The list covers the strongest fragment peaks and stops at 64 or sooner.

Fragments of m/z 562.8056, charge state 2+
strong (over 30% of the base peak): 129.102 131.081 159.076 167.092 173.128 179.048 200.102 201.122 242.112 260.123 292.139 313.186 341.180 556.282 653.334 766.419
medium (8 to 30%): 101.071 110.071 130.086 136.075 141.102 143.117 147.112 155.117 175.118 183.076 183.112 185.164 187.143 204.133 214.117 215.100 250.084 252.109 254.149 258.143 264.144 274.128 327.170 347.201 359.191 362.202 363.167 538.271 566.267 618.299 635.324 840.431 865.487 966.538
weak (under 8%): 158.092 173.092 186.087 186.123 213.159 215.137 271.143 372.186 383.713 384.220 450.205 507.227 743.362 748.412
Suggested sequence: SATVLPH[Carbamidomethyl]GTGK
How sure: moderate, 75%
Other possibilities: anything else [very weak, 25%]
Precursor neutral mass: 1123.597 Da
Interpreted peaks: imm(H) at 110.071, y1-H2O at 129.102, y1-NH3 at 130.086, a2 at 131.081, y1 at 147.112, b2 at 159.076, internal AT at 173.092, internal TV-CO at 173.128, internal TV-H2O at 183.112, internal VL-CO at 185.164, y2-H2O at 186.123, internal TV at 201.122, y2 at 204.133, internal VL at 213.159, b3-H2O at 242.112, internal H[Carbamidomethyl]G at 252.109, b3 at 260.123, internal PH[Carbamidomethyl]-CO at 264.144, internal PH[Carbamidomethyl] at 292.139, y6++ at 327.170, b4-H2O at 341.180, b4 at 359.191, y4 at 362.202, y7++ at 383.713, internal PH[Carbamidomethyl]GT at 450.205, internal PH[Carbamidomethyl]GTG at 507.227, y5-H2O at 538.271, y5 at 556.282, y6-H2O at 635.324, y6 at 653.334, y7-H2O at 748.412, y7 at 766.419, y8 at 865.487, y9 at 966.538

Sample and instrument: Protein digestion was performed with trypsin. Setup: Q Exactive HF, HCD.